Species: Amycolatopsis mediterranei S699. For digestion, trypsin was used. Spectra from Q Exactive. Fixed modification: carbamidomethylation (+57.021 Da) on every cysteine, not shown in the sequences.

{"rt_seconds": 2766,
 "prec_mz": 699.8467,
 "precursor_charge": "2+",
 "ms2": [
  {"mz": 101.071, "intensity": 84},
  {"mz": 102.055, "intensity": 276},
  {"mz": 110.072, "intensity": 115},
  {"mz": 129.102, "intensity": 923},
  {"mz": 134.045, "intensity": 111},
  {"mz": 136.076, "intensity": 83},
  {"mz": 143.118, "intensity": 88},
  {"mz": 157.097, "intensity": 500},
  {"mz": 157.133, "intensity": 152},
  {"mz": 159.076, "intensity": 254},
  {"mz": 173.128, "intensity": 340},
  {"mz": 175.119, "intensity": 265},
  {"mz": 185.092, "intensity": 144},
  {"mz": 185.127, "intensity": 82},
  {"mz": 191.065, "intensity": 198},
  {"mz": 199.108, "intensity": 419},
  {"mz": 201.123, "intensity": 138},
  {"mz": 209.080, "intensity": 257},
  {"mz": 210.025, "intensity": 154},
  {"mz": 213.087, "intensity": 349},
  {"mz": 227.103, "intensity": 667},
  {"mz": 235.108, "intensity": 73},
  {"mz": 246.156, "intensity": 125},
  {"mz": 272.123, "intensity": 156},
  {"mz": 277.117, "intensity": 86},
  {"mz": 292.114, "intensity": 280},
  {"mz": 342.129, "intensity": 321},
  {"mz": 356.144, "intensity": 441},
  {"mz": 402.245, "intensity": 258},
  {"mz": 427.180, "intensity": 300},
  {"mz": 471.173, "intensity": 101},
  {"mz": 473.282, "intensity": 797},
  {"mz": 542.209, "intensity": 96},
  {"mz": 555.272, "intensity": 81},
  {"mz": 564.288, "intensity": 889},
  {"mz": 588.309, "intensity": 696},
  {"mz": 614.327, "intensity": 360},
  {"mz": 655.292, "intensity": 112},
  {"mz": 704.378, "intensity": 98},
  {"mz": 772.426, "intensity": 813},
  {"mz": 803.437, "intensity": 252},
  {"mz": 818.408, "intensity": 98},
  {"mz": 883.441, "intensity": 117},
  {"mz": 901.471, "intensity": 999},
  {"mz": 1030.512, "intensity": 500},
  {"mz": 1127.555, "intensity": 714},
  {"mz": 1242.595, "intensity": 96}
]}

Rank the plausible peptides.
GVDPEEALDAGVAR
How sure: 99%

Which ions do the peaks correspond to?
901.471 -> y9, 129.102 -> a2, 564.288 -> y11++, 772.426 -> y8, 473.282 -> y5, 588.309 -> y6, 227.103 -> internal PE, 157.097 -> b2, 1030.512 -> y10, 356.144 -> internal PEE, 199.108 -> internal PE-CO, 213.087 -> internal DP, 342.129 -> internal DPE, 427.180 -> internal PEEA, 102.055 -> imm(E), 175.119 -> y1, 402.245 -> y4, 272.123 -> b3, 157.133 -> internal AL-CO, 185.092 -> internal DP-CO, 246.156 -> y2, 655.292 -> internal PEEALD, 471.173 -> internal DPEE, 1242.595 -> y12, 185.127 -> internal AL